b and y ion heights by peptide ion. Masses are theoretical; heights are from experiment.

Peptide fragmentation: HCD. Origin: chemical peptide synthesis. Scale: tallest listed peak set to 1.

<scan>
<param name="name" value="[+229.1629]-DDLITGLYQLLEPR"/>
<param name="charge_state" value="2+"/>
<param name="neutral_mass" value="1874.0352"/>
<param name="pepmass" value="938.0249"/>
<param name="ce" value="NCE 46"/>
<x>175.119 272.172 345.197 401.214 460.224 514.298 573.308 627.382 686.392 755.441 787.440 844.461 918.504 957.545 1088.610 1120.609 1189.658 1248.667 1302.742 1415.826</x>
<rel>0.300 0.610 0.200 0.010 1.000 0.020 0.380 0.020 0.170 0.010 0.070 0.300 0.020 0.140 0.020 0.030 0.020 0.010 0.010 0.020</rel>
<annotation>"y1" "y2" "b1" "y3" "b2" "y4" "b3" "y5" "b4" "y6" "b5" "b6" "y7" "b7" "y9" "b8" "y10" "b9" "y11" "y12"</annotation>
</scan>

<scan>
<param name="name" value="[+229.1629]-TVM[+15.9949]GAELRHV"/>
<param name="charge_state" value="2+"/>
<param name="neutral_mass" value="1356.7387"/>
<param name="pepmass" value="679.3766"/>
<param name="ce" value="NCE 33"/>
<x>255.145 331.218 411.246 430.286 524.330 552.308 577.322 620.837 705.380 781.432 834.423 928.467 947.507 1027.535</x>
<rel>0.440 0.360 0.050 0.300 0.900 1.000 0.090 0.620 0.080 0.220 0.420 0.110 0.080 0.130</rel>
<annotation>"y2" "b1" "y3" "b2" "y4" "b8++" "b3" "b9++" "b5" "y7" "b6" "y8" "b7" "y9"</annotation>
</scan>

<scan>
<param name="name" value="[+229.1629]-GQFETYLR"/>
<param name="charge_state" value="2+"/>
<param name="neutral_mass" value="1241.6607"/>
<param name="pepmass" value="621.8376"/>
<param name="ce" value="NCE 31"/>
<x>175.119 287.192 288.203 415.250 451.266 552.314 562.319 681.357 691.361 792.409 828.425 955.472 956.484 1068.556</x>
<rel>1.000 0.130 0.056 0.185 0.056 0.556 0.167 0.093 0.722 0.556 0.130 0.759 0.222 0.426</rel>
<annotation>"y1" "b1" "y2" "b2" "y3" "y4" "b3" "y5" "b4" "b5" "y6" "b6" "y7" "b7"</annotation>
</scan>

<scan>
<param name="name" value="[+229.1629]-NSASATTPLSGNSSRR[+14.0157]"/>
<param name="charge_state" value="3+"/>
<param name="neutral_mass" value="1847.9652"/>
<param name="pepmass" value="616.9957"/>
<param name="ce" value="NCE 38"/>
<x>189.135 344.213 345.686 389.202 431.245 494.270 502.282 544.794 589.314 595.318 630.836 660.351 674.352 690.364 709.871 753.387 761.399 777.396 830.926 862.447 987.533</x>
<rel>0.500 0.140 0.080 0.090 0.100 0.740 0.260 0.080 0.330 1.000 0.070 0.370 0.110 0.070 0.090 0.170 0.370 0.190 0.160 0.360 0.150</rel>
<annotation>"y1" "b1" "y6++" "y7++" "b2" "y9++" "b3" "y10++" "b4" "y11++" "y12++" "b5" "y13++" "y6" "y14++" "y15++" "b6" "y7" "b15++" "b7" "y9"</annotation>
</scan>

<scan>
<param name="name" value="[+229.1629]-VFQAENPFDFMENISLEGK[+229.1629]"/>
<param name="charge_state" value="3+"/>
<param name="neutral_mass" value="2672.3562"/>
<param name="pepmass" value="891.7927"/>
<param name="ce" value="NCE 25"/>
<x>376.276 433.297 476.307 562.340 604.366 625.337 675.424 762.456 804.445 875.540 878.445 918.488 989.583 1118.625 1162.609 1277.636 1424.705 1555.745 1684.788</x>
<rel>0.200 0.630 0.040 0.590 0.080 0.040 0.340 1.000 0.190 0.090 0.070 0.740 0.150 0.150 0.100 0.300 0.230 0.070 0.040</rel>
<annotation>"y1" "y2" "b2" "y3" "b3" "y9++" "y4" "y5" "b5" "y6" "y13++" "b6" "y7" "y8" "b8" "b9" "b10" "b11" "b12"</annotation>
</scan>